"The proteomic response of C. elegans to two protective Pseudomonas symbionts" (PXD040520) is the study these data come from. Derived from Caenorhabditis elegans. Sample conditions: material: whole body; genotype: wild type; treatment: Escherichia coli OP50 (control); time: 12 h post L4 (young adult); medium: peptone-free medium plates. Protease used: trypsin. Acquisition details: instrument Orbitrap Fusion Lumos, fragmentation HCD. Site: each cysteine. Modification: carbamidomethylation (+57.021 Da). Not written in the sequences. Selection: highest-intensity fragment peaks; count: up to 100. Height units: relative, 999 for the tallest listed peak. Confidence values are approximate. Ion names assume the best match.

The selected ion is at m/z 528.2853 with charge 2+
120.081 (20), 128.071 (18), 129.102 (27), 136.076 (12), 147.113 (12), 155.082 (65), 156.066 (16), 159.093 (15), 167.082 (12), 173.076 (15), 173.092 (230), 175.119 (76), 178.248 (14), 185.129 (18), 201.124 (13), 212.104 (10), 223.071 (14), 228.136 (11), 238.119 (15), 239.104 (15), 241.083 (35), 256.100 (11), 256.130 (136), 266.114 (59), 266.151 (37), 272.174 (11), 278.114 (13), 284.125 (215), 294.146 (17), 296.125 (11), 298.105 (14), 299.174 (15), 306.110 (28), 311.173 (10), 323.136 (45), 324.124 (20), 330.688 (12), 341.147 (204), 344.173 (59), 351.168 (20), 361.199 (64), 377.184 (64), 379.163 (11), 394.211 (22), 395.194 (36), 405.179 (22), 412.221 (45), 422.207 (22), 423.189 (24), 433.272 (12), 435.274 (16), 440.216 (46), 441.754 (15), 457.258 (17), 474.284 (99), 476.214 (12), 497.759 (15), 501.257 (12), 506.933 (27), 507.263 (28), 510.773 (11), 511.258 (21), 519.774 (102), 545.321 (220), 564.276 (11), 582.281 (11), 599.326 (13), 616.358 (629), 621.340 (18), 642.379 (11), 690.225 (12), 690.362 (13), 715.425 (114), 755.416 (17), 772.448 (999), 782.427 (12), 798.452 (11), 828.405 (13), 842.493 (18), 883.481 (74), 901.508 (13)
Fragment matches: y_1 +R at 175.119; y_2 +W at 361.199; y_3 +L at 474.284; y_4 +A at 545.321; y_5 +A at 616.358; y_6 +V at 715.425; y_7 +G at 772.448; b_1 +[+26.0157]-E at 156.066; b_2 +Q at 284.125; b_3 +G at 341.147; b_4 +V at 440.216; b_5 +A at 511.258; y_2-17 at 344.173; y_3-17 at 457.258; y_5-17 at 599.326; y_7-17 at 755.416; y_8-17 at 883.481; b_2-18 at 266.114; b_3-18 at 323.136; b_4-18 at 422.207; b_4-17 at 423.189; b_6-18 at 564.276; a_1 at 128.071; a_2 at 256.130; a_4 at 412.221; p-17^2 at 519.774; int(AL) at 185.129; int(GVA) at 228.136; int(GVAA) at 299.174; W immonium at 159.093
Proposed peptide: [+26.0157]-EQGVAALWR - 90%
Calculated mass: 1054.5560 Da
Matched intensity: 75%
Backbone bonds with an ion: 8 of 8
Neutral mass: 1054.556 Da